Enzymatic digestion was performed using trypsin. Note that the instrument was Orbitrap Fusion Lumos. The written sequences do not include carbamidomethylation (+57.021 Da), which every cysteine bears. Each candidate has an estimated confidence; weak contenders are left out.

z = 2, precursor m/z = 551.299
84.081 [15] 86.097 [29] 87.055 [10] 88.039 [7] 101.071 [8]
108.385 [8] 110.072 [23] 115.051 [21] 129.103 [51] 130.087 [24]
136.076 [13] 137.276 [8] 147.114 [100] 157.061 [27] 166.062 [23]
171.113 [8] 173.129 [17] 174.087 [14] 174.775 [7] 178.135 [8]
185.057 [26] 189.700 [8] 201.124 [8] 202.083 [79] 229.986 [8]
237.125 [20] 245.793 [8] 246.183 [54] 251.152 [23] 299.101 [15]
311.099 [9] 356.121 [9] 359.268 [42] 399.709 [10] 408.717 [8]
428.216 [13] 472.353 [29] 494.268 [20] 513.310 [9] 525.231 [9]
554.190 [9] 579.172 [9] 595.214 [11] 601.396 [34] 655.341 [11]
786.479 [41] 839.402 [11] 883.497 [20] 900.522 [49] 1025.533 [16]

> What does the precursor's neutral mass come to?
1100.583 Da, i.e. (m/z − 1.00728) × 2.

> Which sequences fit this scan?
1) SNNGQEIIVK | near certain

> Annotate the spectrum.
ion	m/z
y1	147.114
y2	246.183
y3	359.268
y4	472.353
y5	601.396
y7	786.479
y8	900.522
b2	202.083
y1-H2O	129.103
y1-NH3	130.087
y8-NH3	883.497
b2-NH3	185.057
b3-NH3	299.101
b4-NH3	356.121
b8-NH3	839.402
a2	174.087
internal-GQEI	428.216
immonium K-NH3	84.081
immonium L/I	86.097
immonium N	87.055
immonium Q	101.071